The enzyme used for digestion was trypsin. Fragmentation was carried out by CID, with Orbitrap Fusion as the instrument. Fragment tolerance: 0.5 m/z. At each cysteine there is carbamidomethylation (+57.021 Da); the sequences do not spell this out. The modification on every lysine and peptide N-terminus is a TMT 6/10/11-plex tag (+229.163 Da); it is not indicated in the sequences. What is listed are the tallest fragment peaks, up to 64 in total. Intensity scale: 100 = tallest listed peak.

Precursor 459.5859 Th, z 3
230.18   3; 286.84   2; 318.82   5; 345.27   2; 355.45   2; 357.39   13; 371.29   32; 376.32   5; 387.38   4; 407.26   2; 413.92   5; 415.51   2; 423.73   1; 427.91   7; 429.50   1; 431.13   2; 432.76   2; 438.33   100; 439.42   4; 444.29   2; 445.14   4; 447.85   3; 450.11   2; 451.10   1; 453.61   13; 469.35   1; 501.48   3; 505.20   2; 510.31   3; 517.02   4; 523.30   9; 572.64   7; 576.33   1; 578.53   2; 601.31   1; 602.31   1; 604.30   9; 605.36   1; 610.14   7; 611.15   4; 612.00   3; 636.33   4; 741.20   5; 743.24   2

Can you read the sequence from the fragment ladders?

Precursor at m/z 459.5859 and 3+, hence neutral mass 1375.736 Da.

y ions, from the C-terminus, starting at water plus a proton (19.018):
y1 376.32: +357.30 = K(+229.16)
y2 523.30: +146.98 = a mass that would fit F, or M(+15.99)
y3 636.33: +113.03 = L/I
Delta (MH+ - last y): 740.41 = a gap, left open

Take a proton (1.007) as the start and read the b series from the N-terminus:
b1 345.27: +344.26 = D with the terminal +229.16
b3 604.30: +259.03 = perhaps C(+57.02) + V, or M + Q (order unknown)
b4 741.20: +136.90 = H
Between the last b ion and the whole peptide (MH+ - H2O): 617.53 = a gap, left open

The steps fix D<gap 259.03>HL<gap 146.98>K, where a mass stands for residues that they leave open. L is written for L/I.

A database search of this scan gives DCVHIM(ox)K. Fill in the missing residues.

- C(cam)V: calculated 259.099, observed 259.03
- M(ox): calculated 147.035, observed 146.98
The whole peptide comes to 1375.736 Da, against 1375.736 measured.

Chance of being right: 99%
What each peak is:
* 345.27 = b1
* 371.29 = b4++
* 376.32 = y1
* 387.38 = y4++
* 453.61 = prec-H2O+++
* 501.48 = b6++
* 517.02 = y6++
* 523.30 = y2
* 604.30 = b3
* 605.36 = b3 isotope
* 636.33 = y3
* 741.20 = b4